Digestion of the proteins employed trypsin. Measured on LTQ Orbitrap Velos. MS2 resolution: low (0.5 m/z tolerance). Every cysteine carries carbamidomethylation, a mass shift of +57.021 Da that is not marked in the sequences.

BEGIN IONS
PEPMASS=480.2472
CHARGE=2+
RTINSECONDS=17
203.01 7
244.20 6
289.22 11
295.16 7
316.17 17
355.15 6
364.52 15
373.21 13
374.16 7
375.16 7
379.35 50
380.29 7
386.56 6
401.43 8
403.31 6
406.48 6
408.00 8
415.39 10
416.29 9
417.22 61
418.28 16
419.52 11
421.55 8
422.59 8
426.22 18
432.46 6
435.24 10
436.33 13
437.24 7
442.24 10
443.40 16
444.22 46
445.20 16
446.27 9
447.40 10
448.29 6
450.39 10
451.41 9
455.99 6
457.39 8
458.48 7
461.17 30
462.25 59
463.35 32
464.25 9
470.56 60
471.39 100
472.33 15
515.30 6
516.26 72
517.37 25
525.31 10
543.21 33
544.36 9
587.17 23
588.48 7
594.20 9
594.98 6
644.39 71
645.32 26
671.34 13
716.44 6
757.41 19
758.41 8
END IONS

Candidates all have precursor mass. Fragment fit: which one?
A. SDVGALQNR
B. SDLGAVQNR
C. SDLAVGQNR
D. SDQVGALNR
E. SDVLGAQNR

Select B (SDLGAVQNR).

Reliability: confident, 99%
Ion assignments: {"289.22": "y2+", "417.22": "y3+", "516.26": "y4+", "644.39": "y6+", "757.41": "y7+", "379.35": "y7++", "203.01": "b2+", "316.17": "b3+", "373.21": "b4+", "444.22": "b5+", "543.21": "b6+", "671.34": "b7+", "355.15": "b4-H2O+", "426.22": "b5-H2O+", "525.31": "b6-H2O+", "515.30": "a6+", "471.39": "prec-H2O++", "418.28": "y3+ isotope", "445.20": "b5+ isotope", "517.37": "y4+ isotope", "544.36": "b6+ isotope", "645.32": "y6+ isotope", "758.41": "y7+ isotope"}